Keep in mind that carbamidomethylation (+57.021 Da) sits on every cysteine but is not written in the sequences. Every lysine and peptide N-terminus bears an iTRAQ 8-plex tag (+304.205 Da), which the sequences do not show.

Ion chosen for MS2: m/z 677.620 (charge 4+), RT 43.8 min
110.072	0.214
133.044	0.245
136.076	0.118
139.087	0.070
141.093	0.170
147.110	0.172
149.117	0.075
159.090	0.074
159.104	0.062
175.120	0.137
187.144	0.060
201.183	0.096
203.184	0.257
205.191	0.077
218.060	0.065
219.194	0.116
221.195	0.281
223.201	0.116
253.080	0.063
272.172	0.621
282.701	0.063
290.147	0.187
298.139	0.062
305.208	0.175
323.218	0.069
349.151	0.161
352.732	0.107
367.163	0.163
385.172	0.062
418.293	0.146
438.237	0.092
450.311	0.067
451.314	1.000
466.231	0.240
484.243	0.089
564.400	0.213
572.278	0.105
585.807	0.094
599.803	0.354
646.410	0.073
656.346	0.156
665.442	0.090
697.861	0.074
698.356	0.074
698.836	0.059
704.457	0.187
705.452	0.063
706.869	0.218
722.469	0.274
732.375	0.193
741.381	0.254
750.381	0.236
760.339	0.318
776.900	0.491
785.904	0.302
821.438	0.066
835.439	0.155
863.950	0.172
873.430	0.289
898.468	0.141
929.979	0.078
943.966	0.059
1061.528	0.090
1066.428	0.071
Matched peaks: Imm-H at 110.072, Imm-C(cam) at 133.044, internal GC at 218.060, y2^2+ at 282.701, y4-18^2+ at 352.732, b1 at 418.293, y1 at 451.314, y2 at 564.400, b8^2+ at 599.803, b3 at 646.410, b9^2+ at 656.346, y3 at 665.442, b10-18^2+ at 697.861, b10-17^2+ at 698.356, y4-18 at 704.457, y4-17 at 705.452, b10^2+ at 706.869, y4 at 722.469, b11-18^2+ at 741.381, b11^2+ at 750.381, b12-18^2+ at 776.900, b12^2+ at 785.904, b13^2+ at 835.439, b14^2+ at 863.950, b15^2+ at 943.966, b7 at 1061.528
Putative IDs:
#1 LLDNEGDHITSAVGCVGTIK (firm, 99%)
PTMs: only the fixed ones
Molecular formula: C102[13C]14H195N31[15N]2O38S
Theoretical neutral mass: 2706.4472 Da
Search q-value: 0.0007
Protein match: Beta-glucuronidase (C7M84_021841, A0A423S8R7)
Protein positions: 189-208
Neutral mass: 2706.451 Da
Residues whose order the peaks leave open: L2-D3, N4-D7

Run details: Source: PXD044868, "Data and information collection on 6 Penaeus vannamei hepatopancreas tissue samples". Sample from Penaeus vannamei. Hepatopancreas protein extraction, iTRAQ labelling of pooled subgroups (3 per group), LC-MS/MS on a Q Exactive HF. Recorded for this sample: material: hepatopancreas; treatment: white spot syndrome virus infection; time: 12 h post infection. The enzyme used for digestion was trypsin. Acquisition instrument: Q Exactive HF.